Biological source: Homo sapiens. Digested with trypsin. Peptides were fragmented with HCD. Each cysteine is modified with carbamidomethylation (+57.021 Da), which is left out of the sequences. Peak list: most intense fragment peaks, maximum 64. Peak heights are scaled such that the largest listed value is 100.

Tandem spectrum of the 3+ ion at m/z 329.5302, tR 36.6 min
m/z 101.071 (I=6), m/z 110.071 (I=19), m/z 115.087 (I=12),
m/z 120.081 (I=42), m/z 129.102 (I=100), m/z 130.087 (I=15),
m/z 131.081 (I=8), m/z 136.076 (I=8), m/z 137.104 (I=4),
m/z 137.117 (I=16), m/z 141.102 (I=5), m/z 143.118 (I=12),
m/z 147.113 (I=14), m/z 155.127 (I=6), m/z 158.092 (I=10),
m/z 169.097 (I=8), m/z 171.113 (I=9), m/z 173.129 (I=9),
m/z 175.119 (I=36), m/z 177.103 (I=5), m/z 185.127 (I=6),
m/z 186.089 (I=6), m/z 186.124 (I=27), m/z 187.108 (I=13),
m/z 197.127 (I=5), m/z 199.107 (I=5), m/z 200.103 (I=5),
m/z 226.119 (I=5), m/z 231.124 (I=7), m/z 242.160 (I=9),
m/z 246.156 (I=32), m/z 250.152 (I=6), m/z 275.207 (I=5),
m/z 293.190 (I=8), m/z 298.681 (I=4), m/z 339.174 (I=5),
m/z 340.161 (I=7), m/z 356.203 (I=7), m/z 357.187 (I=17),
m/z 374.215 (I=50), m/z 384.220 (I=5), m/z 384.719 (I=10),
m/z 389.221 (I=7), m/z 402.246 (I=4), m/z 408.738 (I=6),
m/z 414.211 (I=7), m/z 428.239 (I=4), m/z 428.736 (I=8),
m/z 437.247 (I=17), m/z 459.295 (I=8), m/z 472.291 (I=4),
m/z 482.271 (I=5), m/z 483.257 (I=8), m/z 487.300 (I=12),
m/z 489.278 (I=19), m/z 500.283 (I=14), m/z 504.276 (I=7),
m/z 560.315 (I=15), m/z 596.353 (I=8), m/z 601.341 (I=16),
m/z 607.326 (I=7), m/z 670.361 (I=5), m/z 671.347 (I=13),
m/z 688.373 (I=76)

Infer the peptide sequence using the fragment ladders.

The neutral mass calculated from the precursor m/z 329.5302 and charge 3+ is 985.569 Da.

From the C-terminus, the y series, with water plus one proton (19.018) as its origin:
y1 175.119: +156.101 = R
y2 246.156: +71.037 = A
y3 374.215: +128.059 = Q
y4 487.300: +113.085 = L/I
y5 601.341: +114.041 = N
y6 688.373: +87.032 = S
Subtracting the last y ion from MH+: 298.20 = residues left unassigned

b-ion ladder, read starting at the N-terminus, from a single proton (1.007):
b2 171.113: +170.106 = a mass that would fit A + V, or G + L/I
b(n) 500.283: +329.170 = residues left unassigned

From b 171.113, y 688.373 and the neutral mass: 128.10 = K

That gives <gap 170.106>KSNLQAR; these steps do not settle the rest. Any L could be I.

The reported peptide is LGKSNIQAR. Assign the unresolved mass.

170.106 = LG (calculated 170.106)
Peptide mass: 985.567 Da (calculated).

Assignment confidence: high, 99%
Peak labels: y1 175.119 | y2 246.156 | y3 374.215 | y4 487.300 | y5 601.341 | y6 688.373 | y7²⁺ 408.738 | y8²⁺ 437.247 | b2 171.113 | b5 500.283 | y1-NH3 158.092 | y3-H2O 356.203 | y3-NH3 357.187 | y6-H2O 670.361 | y6-NH3 671.347 | y8-H2O²⁺ 428.239 | y8-NH3²⁺ 428.736 | b3-H2O²⁺ 141.102 | b5-H2O 482.271 | b5-NH3 483.257 | a2 143.118 | a5 472.291 | int(GK) 186.124 | int(QA) 200.103 | imm(Q) 101.071